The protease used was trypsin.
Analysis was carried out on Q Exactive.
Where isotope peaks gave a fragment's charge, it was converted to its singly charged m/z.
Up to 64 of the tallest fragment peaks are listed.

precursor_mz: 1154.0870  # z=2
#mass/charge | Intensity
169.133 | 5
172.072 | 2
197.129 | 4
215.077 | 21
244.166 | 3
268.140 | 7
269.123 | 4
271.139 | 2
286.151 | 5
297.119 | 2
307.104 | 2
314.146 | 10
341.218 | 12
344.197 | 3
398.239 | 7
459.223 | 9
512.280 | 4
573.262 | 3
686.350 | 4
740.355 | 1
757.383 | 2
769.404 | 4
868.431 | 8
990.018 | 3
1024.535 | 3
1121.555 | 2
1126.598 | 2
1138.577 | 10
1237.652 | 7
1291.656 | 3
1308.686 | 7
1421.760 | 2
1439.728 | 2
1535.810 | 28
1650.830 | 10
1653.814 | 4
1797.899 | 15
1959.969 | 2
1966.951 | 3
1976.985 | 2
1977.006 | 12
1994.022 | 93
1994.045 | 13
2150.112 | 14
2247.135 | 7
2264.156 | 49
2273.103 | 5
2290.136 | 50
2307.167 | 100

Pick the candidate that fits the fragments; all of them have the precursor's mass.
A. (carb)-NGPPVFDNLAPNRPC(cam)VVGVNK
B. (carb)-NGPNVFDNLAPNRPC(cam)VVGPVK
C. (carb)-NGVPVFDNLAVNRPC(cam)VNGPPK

It's C: (carb)-NGVPVFDNLAVNRPC(cam)VNGPPK. How many b and y ions match? 3 for A, 2 for B and 19 for C.

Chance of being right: 85%
Peaks accounted for: 169.13 internal VP-CO, 172.07 internal NG, 197.13 internal VP, 215.08 b2, 244.17 y2, 269.12 internal NGP, 271.14 internal VNG, 286.15 a3, 297.12 b3-NH3, 314.15 b3, 341.22 y3, 344.20 internal PVF, 398.24 y4, 459.22 internal PVFD, 512.28 y5, 573.26 internal PVFDN, 686.35 internal PVFDNL, 868.43 y8, 1024.54 y9, 1121.56 y10-NH3, 1138.58 y10, 1237.65 y11, 1291.66 y12-NH3, 1308.69 y12, 1421.76 y13, 1439.73 b13, 1535.81 y14, 1650.83 y15, 1797.90 y16, 1966.95 b18, 1977.01 y18-NH3, 1994.02 y18, 2150.11 y20, 2307.17 precursor